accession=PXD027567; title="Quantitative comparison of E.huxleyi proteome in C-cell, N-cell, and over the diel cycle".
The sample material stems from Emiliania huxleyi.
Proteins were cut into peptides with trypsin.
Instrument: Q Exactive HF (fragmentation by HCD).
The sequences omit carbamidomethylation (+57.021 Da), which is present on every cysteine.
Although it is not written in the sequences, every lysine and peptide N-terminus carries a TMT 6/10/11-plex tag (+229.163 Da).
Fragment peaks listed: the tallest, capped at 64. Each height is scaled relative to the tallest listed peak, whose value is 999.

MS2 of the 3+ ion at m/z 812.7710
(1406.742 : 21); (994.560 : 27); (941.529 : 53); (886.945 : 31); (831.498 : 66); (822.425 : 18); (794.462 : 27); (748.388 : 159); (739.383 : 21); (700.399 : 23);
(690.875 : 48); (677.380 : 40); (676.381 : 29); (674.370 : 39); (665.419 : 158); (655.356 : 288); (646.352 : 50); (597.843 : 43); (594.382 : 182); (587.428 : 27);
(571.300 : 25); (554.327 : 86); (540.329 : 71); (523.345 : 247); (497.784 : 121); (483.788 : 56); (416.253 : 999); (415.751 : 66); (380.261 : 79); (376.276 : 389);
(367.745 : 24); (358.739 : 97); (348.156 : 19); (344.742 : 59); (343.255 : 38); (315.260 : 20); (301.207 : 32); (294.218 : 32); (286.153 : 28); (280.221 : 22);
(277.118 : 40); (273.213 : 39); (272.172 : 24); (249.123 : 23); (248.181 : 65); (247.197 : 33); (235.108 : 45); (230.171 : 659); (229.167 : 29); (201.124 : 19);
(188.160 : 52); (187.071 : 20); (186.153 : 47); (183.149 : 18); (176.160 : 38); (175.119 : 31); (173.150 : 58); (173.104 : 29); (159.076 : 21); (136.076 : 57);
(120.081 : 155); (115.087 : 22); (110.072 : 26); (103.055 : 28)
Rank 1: KEDYLSDADFEAAFK
P(correct): 99%
Other candidates: none close
Modified residues: only the fixed ones
Chemical formula: C103[13C]12H173N20[15N]3O34
Precursor mass error: +3.4 ppm
Cleavages seen: 14 of 14
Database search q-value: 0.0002
Stretches of unproven order: none
Marked peaks:
(1406.742 : 21) ?; (994.560 : 27) b4; (941.529 : 53) y6; (886.945 : 31) ?; (831.498 : 66) b3; (822.425 : 18) ?; (794.462 : 27) y5; (748.388 : 159) b9++; (739.383 : 21) b9-H2O++; (700.399 : 23) ?;
(690.875 : 48) b8++; (677.380 : 40) ?; (676.381 : 29) ?; (674.370 : 39) ?; (665.419 : 158) y4; (655.356 : 288) b7++; (646.352 : 50) b7-H2O++; (597.843 : 43) b6++; (594.382 : 182) y3; (587.428 : 27) b1;
(571.300 : 25) ?; (554.327 : 86) b5++; (540.329 : 71) ?; (523.345 : 247) y2; (497.784 : 121) b4++; (483.788 : 56) ?; (416.253 : 999) b3++; (415.751 : 66) ?; (380.261 : 79) ?; (376.276 : 389) y1;
(367.745 : 24) ?; (358.739 : 97) b2++; (348.156 : 19) int FEA; (344.742 : 59) ?; (343.255 : 38) ?; (315.260 : 20) ?; (301.207 : 32) ?; (294.218 : 32) b1++; (286.153 : 28) ?; (280.221 : 22) ?;
(277.118 : 40) int FE; (273.213 : 39) ?; (272.172 : 24) ?; (249.123 : 23) int FE-CO; (248.181 : 65) ?; (247.197 : 33) ?; (235.108 : 45) ?; (230.171 : 659) cleaved tag; (229.167 : 29) ?; (201.124 : 19) int LS;
(188.160 : 52) ?; (187.071 : 20) int DA; (186.153 : 47) ?; (183.149 : 18) ?; (176.160 : 38) ?; (175.119 : 31) ?; (173.150 : 58) ?; (173.104 : 29) ?; (159.076 : 21) int DA-CO; (136.076 : 57) immonium Y;
(120.081 : 155) immonium F; (115.087 : 22) ?; (110.072 : 26) ?; (103.055 : 28) ?